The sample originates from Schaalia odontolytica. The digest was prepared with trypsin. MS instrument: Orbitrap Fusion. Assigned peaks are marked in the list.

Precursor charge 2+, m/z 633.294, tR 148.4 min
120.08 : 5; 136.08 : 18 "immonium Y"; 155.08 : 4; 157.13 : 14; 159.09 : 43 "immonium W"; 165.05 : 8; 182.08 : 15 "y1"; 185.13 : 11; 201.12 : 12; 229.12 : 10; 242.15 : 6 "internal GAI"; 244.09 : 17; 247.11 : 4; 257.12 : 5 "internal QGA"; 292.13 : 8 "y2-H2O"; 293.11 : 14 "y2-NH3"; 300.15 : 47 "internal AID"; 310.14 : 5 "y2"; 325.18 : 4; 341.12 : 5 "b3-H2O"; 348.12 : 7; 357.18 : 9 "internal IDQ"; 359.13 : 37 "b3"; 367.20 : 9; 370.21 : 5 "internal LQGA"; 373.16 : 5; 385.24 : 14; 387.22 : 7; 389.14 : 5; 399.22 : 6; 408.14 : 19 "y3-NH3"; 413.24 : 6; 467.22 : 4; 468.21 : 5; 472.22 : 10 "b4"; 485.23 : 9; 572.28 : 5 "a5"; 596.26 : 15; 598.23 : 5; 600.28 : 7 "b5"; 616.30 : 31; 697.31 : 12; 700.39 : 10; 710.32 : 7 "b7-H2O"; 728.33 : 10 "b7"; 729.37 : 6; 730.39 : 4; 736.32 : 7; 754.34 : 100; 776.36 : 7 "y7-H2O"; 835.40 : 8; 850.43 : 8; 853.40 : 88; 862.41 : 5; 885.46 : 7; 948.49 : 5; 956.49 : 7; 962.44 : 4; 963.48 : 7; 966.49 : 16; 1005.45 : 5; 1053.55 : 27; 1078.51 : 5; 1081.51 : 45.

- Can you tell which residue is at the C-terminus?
  Residue: tyrosine (Y).

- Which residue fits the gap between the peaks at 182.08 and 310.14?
  The step is 128.06; glutamine (Q) has residue mass 128.06 and matches it.

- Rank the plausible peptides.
  #1 DGWLQGAIDQY [confident]

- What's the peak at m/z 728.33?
  Ion b7 is the peak at m/z 728.33: the first 7 residues (DGWLQGA), charge 1+.